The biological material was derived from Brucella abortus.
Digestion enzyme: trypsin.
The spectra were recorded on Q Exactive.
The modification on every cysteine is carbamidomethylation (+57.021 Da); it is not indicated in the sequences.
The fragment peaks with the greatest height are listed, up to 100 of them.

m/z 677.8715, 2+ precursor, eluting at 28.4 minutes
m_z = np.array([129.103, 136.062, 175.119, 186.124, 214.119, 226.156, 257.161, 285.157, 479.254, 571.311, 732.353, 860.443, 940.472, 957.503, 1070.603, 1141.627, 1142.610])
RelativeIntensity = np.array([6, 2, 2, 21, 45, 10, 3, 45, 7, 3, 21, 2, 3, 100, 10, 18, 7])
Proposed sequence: NVALPKPTETER
Match confidence: secure
Calculated monoisotopic mass: 1353.7252 Da | Precursor error: +2.4 ppm | Matched intensity: 92% | Bond coverage: 6 of 11 | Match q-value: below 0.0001 | From protein: ADP/GDP-polyphosphate phosphotransferase (BruAb1_0323, Q57F61) | Taxon: Brucella abortus | Order not shown by the fragments: N1-V2, P7-E11
Marked peaks: 175.12 (y1+) | 732.35 (y6+) | 860.44 (y7+) | 957.50 (y8+) | 479.25 (y8++) | 1141.63 (y10+) | 571.31 (y10++) | 214.12 (b2+) | 285.16 (b3+) | 940.47 (y8-NH3+) | 186.12 (a2+) | 257.16 (a3+) | 226.16 (int. PK)